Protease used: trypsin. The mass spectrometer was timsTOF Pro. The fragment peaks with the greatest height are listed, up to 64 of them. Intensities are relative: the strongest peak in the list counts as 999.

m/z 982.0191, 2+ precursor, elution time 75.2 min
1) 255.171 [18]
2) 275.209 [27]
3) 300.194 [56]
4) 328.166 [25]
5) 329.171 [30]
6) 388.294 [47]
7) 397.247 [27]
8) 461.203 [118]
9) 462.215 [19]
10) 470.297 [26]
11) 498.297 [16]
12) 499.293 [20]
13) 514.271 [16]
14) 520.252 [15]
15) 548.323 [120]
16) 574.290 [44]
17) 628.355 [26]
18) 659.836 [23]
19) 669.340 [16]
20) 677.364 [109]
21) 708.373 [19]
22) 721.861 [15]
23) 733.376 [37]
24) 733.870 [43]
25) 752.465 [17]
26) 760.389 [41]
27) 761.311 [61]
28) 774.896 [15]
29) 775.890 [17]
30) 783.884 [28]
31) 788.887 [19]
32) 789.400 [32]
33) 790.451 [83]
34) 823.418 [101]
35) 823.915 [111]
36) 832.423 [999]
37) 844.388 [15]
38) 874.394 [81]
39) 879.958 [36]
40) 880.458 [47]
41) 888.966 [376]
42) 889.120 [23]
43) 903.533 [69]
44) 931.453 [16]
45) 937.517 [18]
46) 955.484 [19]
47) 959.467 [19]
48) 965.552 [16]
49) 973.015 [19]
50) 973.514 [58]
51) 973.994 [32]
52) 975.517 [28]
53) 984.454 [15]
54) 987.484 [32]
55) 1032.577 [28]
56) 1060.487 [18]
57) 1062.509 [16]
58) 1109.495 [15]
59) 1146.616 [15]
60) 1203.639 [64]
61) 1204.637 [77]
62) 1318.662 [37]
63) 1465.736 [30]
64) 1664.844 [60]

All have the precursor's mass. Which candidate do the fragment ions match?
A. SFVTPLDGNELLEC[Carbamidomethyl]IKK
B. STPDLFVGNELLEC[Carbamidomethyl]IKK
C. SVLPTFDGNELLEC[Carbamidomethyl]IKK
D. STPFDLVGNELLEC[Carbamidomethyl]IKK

Answer: C

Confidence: 99%
Ion assignments: 275.209 [y2]; 300.194 [b3]; 388.294 [y3]; 397.247 [b4]; 461.203 [int PTFD]; 470.297 [a5]; 498.297 [b5]; 548.323 [y4]; 659.836 [y11++]; 677.364 [y5]; 733.376 [y12++]; 760.389 [b7]; 774.896 [y13-H2O++]; 783.884 [y13++]; 790.451 [y6]; 823.418 [y14-H2O++]; 823.915 [y14-NH3++]; 832.423 [y14++]; 879.958 [y15-H2O++]; 880.458 [y15-NH3++]; 888.966 [y15++]; 903.533 [y7]; 931.453 [b9]; 973.015 [precursor-H2O++]; 973.514 [precursor-NH3++]; 1032.577 [y8]; 1060.487 [b10]; 1146.616 [y9]; 1203.639 [y10]; 1204.637 [y10 isotope]; 1318.662 [y11]; 1465.736 [y12]